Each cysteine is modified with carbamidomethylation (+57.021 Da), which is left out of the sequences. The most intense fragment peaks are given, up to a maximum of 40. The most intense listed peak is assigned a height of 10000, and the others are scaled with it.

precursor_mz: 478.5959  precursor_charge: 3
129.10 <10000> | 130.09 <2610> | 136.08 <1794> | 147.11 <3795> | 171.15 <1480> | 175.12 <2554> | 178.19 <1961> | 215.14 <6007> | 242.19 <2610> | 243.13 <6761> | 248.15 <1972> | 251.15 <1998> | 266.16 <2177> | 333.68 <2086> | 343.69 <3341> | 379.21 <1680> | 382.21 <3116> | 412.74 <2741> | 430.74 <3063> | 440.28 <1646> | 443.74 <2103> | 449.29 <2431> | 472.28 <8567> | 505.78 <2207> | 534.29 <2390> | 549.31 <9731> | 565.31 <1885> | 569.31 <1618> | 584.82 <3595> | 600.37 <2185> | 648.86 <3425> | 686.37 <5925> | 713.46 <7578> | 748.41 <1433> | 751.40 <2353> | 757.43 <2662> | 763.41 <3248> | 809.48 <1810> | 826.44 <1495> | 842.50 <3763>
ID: HKTGPNLHGLFGR [99%]
PTMs: none | Molecular formula: C64H100N22O16 | Theoretical neutral mass: 1432.7688 Da | Explained intensity: 33% | Backbone bonds with an ion: 8 of 12 | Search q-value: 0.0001
Ions assigned: y1 (175.12), y3 (379.21), y5 (549.31), y6 (686.37), y6++ (343.69), y9++ (505.78), y10++ (534.29), y11++ (584.82), y12++ (648.86), b2 (266.16), b7 (748.41), b2-H2O (248.15), internal-GPNL (382.21)

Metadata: Organism of origin: Homo sapiens. Experimental condition: material: retinal pigment epithelium, organelle-enriched fraction; clinical group: no AMD (Minnesota Grading System stage 1). The protease here was trypsin. Acquired on Orbitrap Fusion Lumos.